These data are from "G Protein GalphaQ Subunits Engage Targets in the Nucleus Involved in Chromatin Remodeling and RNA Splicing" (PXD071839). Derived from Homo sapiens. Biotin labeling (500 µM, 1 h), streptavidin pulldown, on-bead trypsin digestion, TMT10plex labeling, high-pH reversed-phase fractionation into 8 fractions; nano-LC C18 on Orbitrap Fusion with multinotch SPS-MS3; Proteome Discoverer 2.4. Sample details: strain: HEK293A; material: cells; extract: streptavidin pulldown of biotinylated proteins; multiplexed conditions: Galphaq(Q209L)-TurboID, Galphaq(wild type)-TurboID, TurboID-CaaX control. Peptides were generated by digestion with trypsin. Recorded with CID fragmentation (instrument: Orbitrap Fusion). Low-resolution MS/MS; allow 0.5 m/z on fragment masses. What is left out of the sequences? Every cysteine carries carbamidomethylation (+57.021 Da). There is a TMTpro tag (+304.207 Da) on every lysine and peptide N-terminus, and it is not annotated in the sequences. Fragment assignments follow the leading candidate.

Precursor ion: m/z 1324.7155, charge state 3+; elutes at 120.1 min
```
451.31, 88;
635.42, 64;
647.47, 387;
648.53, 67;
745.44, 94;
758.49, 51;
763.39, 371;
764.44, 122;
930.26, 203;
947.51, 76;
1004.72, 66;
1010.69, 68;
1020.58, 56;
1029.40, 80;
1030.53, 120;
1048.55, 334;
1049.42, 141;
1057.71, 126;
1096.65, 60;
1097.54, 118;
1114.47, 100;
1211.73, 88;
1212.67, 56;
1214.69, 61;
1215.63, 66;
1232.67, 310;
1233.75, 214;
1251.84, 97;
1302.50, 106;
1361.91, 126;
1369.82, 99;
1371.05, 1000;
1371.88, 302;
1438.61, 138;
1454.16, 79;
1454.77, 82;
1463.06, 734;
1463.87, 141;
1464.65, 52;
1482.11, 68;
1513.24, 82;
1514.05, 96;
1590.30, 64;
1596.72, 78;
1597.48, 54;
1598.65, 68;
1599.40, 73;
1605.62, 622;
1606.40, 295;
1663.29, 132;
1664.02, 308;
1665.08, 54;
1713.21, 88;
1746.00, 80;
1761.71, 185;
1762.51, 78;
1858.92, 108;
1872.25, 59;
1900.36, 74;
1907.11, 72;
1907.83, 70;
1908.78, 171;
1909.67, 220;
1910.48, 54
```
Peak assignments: 451.31 = y1, 635.42 = b4, 647.47 = y3, 648.53 = y3 M+1, 745.44 = b5-18, 758.49 = y4-18, 763.39 = b5, 764.44 = b5 M+1, 930.26 = b13^2 or y14^2, 947.51 = b7, 1010.69 = y6, 1030.53 = b8-18, 1048.55 = b8, 1049.42 = b8 M+1, 1057.71 = y17^2 or b16^2, 1097.54 = y7, 1114.47 = b17^2, 1211.73 = y8, 1212.67 = y8 M+1, 1214.69 = b10-18, 1215.63 = b10-17, 1232.67 = b10, 1233.75 = b10 M+1, 1251.84 = b19^2, 1302.50 = b20^2, 1361.91 = y20-18^2, 1369.82 = y10, 1371.05 = y20^2, 1438.61 = b23^2, 1463.06 = y22^2, 1513.24 = y23^2, 1605.62 = y25^2, 1663.29 = b27^2, 1713.21 = y27^2, 1746.00 = y13, 1761.71 = b29^2, 1858.92 = y14
Peptide candidates: {"GSVSQPSTPSPPKPTGIFQTSANSSFEPVK": "99%"}
Mods: only the fixed ones
Precursor mass error: -5.4 ppm
Backbone bonds with an ion: 15 of 29
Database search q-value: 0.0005
Precursor neutral mass: 3971.125 Da